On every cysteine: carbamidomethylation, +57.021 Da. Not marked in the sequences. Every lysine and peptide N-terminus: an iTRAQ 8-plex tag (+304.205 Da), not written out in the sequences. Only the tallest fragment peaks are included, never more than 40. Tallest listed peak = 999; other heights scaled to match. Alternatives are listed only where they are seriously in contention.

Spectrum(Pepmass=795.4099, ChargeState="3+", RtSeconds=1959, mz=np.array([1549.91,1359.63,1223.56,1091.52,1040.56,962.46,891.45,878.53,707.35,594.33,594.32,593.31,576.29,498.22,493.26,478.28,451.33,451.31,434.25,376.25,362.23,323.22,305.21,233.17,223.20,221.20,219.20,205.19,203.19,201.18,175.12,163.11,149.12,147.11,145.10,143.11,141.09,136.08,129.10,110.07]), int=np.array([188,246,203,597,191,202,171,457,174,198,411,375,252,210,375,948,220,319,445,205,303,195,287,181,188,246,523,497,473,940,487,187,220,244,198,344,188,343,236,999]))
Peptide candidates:
  GMTPAEAEMHFLENAK: 0.90
Mods: only the fixed ones
Theoretical neutral mass: 2383.2126 Da
Precursor mass error: -2.0 ppm
Share of listed intensity explained: 29%
Precursor neutral mass: 2383.208 Da
Assigned peaks:
110.07  imm H
305.21  intact tag
362.23  b(1)
451.31  y(1)
498.22  int. PAEAE
594.32  b(3)
878.53  y(5)
891.45  b(6)
1091.52  b(8)
1359.63  b(10)

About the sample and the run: Taxon: Felis catus. Conditions of this sample: time: 7 days post-infection. The protease here was trypsin. These spectra were measured on TripleTOF 5600.